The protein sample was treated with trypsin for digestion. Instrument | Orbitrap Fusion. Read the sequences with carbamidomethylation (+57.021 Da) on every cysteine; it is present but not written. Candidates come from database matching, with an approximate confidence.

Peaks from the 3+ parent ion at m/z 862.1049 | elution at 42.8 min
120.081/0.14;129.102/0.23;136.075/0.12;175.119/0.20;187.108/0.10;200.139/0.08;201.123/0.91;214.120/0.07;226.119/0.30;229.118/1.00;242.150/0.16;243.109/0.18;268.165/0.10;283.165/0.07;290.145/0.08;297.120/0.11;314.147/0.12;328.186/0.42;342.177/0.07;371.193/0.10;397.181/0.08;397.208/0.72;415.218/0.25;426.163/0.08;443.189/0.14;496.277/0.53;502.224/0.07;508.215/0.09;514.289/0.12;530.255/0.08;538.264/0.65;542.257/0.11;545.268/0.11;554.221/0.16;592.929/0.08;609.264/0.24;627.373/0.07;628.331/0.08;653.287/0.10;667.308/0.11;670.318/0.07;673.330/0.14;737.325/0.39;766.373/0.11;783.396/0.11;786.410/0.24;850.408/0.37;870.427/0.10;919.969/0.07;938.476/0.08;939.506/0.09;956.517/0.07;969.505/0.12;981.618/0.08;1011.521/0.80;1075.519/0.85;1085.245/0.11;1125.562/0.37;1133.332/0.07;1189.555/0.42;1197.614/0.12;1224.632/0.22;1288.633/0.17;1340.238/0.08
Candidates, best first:
1. DLVSVLQEANQVVNPQLQTM[Oxidation]ADR, probability 99%
Mods: oxidation on M20; Chemical formula: C108H182N32O39S; Monoisotopic mass: 2583.2963 Da; Mass error: -1.3 ppm; Backbone bonds with an ion: 15 of 22; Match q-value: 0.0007; Measured neutral mass: 2583.293 Da
Annotation:
- 175.119: y1+
- 290.145: y2+
- 508.215: y4+
- 609.264: y5+
- 737.325: y6+
- 850.408: y7+
- 1075.519: y9+
- 538.264: y9++
- 1189.555: y10+
- 1288.633: y11+
- 229.118: b2+
- 328.186: b3+
- 415.218: b4+
- 514.289: b5+
- 627.373: b6+
- 1197.614: b11+
- 545.268: y5-CH4SO+
- 673.330: y6-CH4SO+
- 786.410: y7-CH4SO+
- 1011.521: y9-CH4SO+
- 1125.562: y10-CH4SO+
- 1224.632: y11-CH4SO+
- 397.208: b4-H2O+
- 496.277: b5-H2O+
- 938.476: b9-NH3+
- 201.123: a2+
- 187.108: int. VS
- 214.120: int. VN
- 226.119: int. PQ
- 242.150: int. LQ
- 243.109: int. NQ
- 314.147: int. ANQ
- 342.177: int. NQV
- 371.193: int. LQE
- 443.189: int. QEAN